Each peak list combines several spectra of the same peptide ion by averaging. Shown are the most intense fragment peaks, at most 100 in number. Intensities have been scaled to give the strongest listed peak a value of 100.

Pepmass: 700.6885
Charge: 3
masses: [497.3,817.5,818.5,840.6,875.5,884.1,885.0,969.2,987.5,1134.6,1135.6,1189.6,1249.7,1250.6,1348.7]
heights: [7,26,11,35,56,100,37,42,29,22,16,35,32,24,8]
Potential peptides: {"YGLSDDTVDFIGHALALHR": 0.90}
Mods: none
Calculated monoisotopic mass: 2099.0436 Da
Share of listed intensity explained: 72%
Cleavages seen: 8 of 18
Residues the ladder does not order: G2-L3, D5-T7, I11-G12, H13-R19
Ions assigned:
817.5,y(7)
987.5,y(9)
1134.6,y(10)
1249.7,y(11)
1348.7,y(12)
840.6,y(15)(2+)
884.1,y(16)(2+)
969.2,y(18)(2+)
818.5,y(7) M+1
1135.6,y(10) M+1
1250.6,y(11) M+1

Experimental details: The sample was sourced from Zea mays. Ion dissociation was performed by HCD. Fragments were measured at unit resolution, so match them within 0.5 m/z.